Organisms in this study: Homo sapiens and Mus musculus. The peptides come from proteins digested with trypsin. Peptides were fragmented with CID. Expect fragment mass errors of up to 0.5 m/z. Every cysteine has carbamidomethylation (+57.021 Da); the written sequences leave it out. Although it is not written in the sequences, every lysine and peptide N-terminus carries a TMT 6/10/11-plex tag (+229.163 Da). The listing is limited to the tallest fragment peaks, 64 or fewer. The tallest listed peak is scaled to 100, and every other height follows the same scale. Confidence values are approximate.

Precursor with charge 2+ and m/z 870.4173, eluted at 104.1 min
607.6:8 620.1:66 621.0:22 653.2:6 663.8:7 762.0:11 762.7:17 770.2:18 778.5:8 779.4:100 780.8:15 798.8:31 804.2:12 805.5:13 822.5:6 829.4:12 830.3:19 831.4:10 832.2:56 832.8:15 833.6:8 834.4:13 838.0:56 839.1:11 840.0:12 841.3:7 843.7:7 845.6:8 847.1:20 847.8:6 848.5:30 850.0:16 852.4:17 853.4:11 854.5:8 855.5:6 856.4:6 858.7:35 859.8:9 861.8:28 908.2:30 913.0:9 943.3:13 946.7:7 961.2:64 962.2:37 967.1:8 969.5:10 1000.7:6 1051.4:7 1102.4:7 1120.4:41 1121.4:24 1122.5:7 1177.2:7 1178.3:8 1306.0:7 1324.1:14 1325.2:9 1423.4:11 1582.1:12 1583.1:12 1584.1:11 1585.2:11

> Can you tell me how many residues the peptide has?
Its length is 12 residues.

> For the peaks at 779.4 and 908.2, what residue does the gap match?
A difference of 128.8 is observed; it matches glutamate (E), residue mass 129.0.

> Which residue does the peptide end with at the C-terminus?
That is arginine (R).

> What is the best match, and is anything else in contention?
WFTDEPDNAYPR - firm

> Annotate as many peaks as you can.
y5 = 620.1, y5 M+1 = 621.0, b4 = 779.4, y7 = 832.2, b5 = 908.2, y8-H2O = 943.3, y8 = 961.2, y8 M+1 = 962.2, b7-H2O = 1102.4, b7 = 1120.4, b7 M+1 = 1121.4, y10 = 1177.2

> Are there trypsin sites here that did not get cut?
No missed cleavages.

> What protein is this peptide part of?
Isoform 2 of Calcium-activated potassium channel subunit alpha-1 (Kcnma1, Q08460-2, Mus musculus), residues 1150 to 1161 (shared; other genes: 6).